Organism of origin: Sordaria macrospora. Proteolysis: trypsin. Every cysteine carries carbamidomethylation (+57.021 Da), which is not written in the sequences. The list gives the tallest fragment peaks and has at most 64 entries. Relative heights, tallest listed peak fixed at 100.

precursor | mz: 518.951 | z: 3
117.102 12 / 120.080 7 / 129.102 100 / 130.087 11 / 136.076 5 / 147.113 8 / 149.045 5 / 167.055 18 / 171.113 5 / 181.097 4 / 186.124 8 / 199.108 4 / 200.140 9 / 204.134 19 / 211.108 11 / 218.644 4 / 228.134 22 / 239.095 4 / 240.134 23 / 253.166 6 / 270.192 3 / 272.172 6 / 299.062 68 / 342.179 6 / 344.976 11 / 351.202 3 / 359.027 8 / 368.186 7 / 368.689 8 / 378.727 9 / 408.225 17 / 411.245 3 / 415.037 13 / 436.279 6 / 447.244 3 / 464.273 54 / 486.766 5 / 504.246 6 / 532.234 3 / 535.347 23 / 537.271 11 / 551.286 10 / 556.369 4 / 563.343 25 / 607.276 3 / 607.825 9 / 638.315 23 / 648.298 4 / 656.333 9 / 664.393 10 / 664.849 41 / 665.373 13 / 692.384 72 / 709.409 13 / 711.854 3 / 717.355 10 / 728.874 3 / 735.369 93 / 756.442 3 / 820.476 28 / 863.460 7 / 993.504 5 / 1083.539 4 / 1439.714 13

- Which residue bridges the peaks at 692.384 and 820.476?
  The two peaks differ by 128.092; this matches lysine (K), residue mass 128.095.

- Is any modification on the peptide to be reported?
  No modifications to list.

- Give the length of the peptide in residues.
  It contains 14 residues.

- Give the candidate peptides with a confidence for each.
    IRGHVEKPTEGFGK (confidence 99%)

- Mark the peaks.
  {"147.113": "y1 +K", "204.134": "y2 +G", "351.202": "y3 +F", "408.225": "y4 +G", "537.271": "y5 +E", "638.315": "y6 +T", "735.369": "y7 +P", "368.186": "y7(2+)", "863.460": "y8 +K", "270.192": "b2 +IR", "464.273": "b4 +GH", "563.343": "b5 +V", "692.384": "b6 +E", "820.476": "b7 +K", "129.102": "y1-18", "130.087": "y1-17", "186.124": "y2-18", "717.355": "y7-18", "253.166": "b2-17", "447.244": "b4-17", "436.279": "a4", "535.347": "a5", "664.393": "a6", "171.113": "int(PT-28)", "181.097": "int(PT-18)", "199.108": "int(PT)", "120.080": "Imm-F"}

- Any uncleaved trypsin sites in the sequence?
  missed=1; after R2.